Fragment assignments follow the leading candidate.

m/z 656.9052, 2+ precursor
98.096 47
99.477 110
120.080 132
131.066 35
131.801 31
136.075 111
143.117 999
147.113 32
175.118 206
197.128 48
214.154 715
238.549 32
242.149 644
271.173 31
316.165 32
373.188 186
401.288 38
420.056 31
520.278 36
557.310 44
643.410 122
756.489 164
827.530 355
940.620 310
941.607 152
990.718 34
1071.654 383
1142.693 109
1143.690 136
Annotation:
143.117	a1
175.118	y1
214.154	a2
242.149	b2
271.173	y2-NH3
373.188	b3
401.288	y3
557.310	b5
643.410	y5
756.489	y6
827.530	y7
940.620	y8
1071.654	y9
1142.693	y10
1143.690	y10 M+1
Best candidate: (+57.02)-LAMLAILELLR 0.80
Measured neutral mass: 1311.796 Da

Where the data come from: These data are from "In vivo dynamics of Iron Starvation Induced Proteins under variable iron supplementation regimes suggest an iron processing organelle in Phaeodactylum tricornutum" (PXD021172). Sample species: Phaeodactylum tricornutum. Sample details: material: cells. Cleavage enzyme: trypsin. Which instrument? Q Exactive Plus.